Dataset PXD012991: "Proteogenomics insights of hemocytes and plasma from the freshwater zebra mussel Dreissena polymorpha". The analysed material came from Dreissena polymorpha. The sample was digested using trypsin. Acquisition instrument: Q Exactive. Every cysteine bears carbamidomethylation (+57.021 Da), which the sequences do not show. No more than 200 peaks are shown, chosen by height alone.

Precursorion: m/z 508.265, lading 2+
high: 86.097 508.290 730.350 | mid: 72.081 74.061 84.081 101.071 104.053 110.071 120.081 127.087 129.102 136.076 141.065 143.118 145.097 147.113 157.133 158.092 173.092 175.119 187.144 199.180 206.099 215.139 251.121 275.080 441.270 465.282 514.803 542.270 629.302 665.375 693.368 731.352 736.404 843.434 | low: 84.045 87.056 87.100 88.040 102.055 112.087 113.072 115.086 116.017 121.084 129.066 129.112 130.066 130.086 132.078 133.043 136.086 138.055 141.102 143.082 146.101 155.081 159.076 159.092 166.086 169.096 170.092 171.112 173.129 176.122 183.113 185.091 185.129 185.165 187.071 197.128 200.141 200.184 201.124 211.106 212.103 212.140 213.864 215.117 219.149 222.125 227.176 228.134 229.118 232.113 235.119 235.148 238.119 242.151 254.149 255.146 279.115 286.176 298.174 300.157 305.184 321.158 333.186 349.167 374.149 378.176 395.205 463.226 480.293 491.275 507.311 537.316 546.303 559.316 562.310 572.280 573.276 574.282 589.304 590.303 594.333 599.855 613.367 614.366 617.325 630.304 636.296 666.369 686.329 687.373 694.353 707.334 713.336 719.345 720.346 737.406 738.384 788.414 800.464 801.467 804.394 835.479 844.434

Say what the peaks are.
74.061 [a1] | 86.097 [imm. L/I] | 87.100 [imm. L/I M+1] | 112.087 [imm. R-NH3] | 120.081 [imm. F] | 121.084 [imm. F M+1] | 129.112 [imm. R] | 136.076 [imm. Y] | 145.097 [a2] | 146.101 [a2 M+1] | 155.081 [b2-H2O] | 157.133 [internal-AI-CO] | 158.092 [y1-NH3] | 173.092 [b2] | 175.119 [y1] | 176.122 [y1 M+1] | 185.129 [internal-AI] | 187.144 [internal-IT-CO] | 197.128 [internal-IT-H2O] | 215.139 [internal-IT] | 286.176 [b3] | 321.158 [y2-NH3] | 378.176 [y3-NH3] | 395.205 [y3] | 542.270 [y4] | 629.302 [y5] | 630.304 [y5 M+1] | 730.350 [y6] | 731.352 [y6 M+1] | 843.434 [y7] | 844.434 [y7 M+1]

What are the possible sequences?
1. TAITSFGYR, 99%

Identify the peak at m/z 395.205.
The ion at m/z 395.205 is y3, corresponding to the last 3 residues (GYR), charge 1+.